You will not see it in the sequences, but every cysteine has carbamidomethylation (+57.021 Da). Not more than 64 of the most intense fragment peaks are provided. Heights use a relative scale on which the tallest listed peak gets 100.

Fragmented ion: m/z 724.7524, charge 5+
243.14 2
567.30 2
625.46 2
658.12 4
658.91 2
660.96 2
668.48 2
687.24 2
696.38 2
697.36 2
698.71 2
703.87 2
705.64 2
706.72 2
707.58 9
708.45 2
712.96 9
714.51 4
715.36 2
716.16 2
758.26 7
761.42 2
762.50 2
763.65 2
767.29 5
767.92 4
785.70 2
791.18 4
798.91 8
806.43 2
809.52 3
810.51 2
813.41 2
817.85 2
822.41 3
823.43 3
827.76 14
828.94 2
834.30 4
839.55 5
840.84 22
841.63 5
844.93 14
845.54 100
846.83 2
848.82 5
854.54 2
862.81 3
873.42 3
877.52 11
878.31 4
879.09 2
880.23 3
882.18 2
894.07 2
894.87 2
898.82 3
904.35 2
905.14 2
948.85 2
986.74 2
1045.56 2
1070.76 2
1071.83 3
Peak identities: 809.52 y7, 243.14 b2, 625.46 b10^2+, 827.76 y22-H2O^3+, 707.58 b19-H2O^3+
Proposed peptides:
1. LEANYDREEEAGTPVHIVNWLNQMLEGEHPK selected as M+1 - 30%
2. something unlisted - 70%

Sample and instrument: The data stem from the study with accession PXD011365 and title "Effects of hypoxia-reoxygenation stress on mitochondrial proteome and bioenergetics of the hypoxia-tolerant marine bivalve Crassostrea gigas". Material from Magallana gigas was analysed. Conditions of this sample: material: gill mitochondria; extract: phosphoprotein-enriched mitochondrial proteins. Enzymatic digestion was performed using trypsin. The fragment scans are low resolution (about ±0.5 m/z).